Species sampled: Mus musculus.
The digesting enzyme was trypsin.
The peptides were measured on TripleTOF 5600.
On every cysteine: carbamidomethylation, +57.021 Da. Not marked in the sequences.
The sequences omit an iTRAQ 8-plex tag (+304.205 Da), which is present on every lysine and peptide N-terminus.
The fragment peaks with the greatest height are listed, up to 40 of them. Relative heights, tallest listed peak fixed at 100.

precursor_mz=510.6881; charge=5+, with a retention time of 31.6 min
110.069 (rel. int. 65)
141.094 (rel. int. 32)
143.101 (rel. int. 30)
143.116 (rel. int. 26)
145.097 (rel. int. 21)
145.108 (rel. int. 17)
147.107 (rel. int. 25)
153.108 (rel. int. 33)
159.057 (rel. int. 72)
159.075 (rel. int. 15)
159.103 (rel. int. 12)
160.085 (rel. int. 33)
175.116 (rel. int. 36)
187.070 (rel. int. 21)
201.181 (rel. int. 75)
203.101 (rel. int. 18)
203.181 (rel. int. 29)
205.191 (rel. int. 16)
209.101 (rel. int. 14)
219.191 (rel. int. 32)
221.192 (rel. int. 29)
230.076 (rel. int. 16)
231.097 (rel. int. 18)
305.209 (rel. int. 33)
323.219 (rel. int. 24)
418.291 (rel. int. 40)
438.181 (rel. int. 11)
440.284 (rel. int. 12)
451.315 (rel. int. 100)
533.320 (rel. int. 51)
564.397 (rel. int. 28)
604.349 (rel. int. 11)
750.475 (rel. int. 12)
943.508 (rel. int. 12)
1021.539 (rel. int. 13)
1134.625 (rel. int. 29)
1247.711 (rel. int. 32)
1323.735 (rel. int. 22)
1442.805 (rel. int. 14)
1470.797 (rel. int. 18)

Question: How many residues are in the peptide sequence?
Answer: Length: 15 residues.

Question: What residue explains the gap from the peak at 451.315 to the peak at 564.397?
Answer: Between the peaks lies a gap of 113.082, matching leucine or isoleucine (L/I), for which the residue mass is 113.084.

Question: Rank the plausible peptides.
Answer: IDADKDGFVTEGELK, 99%

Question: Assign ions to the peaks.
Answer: whole tag at 305.21; b1 at 418.29; y1 at 451.32; b2 at 533.32; y2 at 564.40; b3 at 604.35; y4 at 750.48; b7 at 1323.74; a8 at 1442.81; b8 at 1470.80

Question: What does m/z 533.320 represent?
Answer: m/z 533.320: b2, the first 2 residues (ID), charge 1+.

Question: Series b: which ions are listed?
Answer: b1, b2, b3, b7 and b8.